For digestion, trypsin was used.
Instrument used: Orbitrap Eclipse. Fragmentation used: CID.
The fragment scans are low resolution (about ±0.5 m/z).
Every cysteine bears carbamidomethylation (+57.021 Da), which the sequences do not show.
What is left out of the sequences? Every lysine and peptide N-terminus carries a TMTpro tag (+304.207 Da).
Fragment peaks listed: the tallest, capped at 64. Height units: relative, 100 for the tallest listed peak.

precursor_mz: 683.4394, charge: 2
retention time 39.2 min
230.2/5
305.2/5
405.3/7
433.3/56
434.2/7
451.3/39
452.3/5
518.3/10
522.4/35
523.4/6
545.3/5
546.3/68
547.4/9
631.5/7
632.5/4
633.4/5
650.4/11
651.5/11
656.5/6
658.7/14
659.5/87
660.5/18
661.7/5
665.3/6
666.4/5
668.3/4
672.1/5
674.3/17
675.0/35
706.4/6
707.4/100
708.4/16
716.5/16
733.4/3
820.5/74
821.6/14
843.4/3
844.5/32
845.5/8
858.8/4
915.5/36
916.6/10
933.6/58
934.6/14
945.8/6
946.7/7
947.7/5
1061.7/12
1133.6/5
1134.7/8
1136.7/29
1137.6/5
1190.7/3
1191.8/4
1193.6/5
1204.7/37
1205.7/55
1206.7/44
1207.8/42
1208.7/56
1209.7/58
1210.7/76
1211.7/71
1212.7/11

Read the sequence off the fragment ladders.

The precursor m/z of 683.4394 at charge 2+ translates to a neutral mass of 1364.864 Da.

The y ions, taken from the C-terminus, build up from water plus a proton (19.018):
y1 451.3: +432.3 = K(+304.21)
y2 522.4: +71.1 = A
y3 650.4: +128.0 = Q
y4 707.4: +57.0 = G
y5 820.5: +113.1 = L/I
y6 933.6: +113.1 = L/I
Last y ion to whole peptide (MH+): 432.3 = Q with the terminal +304.21

b-ion series, N-terminus onward, starting at 1.007 (a proton):
b1 433.3: +432.3 = Q with the terminal +304.21
b2 546.3: +113.0 = L/I
b3 659.5: +113.2 = L/I
b4 716.5: +57.0 = G
b5 844.5: +128.0 = Q
b6 915.5: +71.0 = A
From the last b ion to the whole peptide (MH+ - H2O): 432.4 = K(+304.21)

QIIGQAK matches; calculated mass 1364.864 Da. Note that the steps do not separate L from I.

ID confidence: 0.99
Peak identities: 405.3 is a1 | 433.3 is b1 | 451.3 is y1 | 452.3 is y1 isotope | 518.3 is a2 | 522.4 is y2 | 523.4 is y2 isotope | 546.3 is b2 | 547.4 is b2 isotope | 631.5 is a3 | 633.4 is y3-NH3 | 650.4 is y3 | 659.5 is b3 | 660.5 is b3 isotope | 674.3 is prec-H2O^2 | 707.4 is y4 | 708.4 is y4 isotope | 716.5 is b4 | 820.5 is y5 | 821.6 is y5 isotope | 844.5 is b5 | 845.5 is b5 isotope | 915.5 is b6 | 933.6 is y6 | 934.6 is y6 isotope